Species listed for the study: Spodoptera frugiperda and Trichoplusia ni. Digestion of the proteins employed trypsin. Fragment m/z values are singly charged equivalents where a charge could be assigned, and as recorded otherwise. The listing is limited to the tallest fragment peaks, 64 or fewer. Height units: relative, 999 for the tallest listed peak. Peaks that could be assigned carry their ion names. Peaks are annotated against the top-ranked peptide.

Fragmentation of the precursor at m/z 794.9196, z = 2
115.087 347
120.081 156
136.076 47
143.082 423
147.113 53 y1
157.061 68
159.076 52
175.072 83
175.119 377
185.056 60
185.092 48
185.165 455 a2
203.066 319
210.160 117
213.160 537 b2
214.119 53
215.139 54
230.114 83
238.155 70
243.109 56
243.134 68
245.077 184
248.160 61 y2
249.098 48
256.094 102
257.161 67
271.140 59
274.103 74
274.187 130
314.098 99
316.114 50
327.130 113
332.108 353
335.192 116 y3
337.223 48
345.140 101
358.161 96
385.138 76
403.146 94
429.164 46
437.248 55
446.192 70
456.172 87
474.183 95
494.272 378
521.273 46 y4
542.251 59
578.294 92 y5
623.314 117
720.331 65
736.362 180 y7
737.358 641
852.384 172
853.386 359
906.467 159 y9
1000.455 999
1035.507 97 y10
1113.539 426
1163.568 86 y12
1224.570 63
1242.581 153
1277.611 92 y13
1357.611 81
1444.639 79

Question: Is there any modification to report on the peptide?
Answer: No, none to report.

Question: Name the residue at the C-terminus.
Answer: Lysine (K).

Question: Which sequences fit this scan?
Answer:
  VLVNGAEGIGTGWSTK (99%)

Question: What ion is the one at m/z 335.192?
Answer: Identity of m/z 335.192: y3 - the last 3 residues (STK), charge 1+.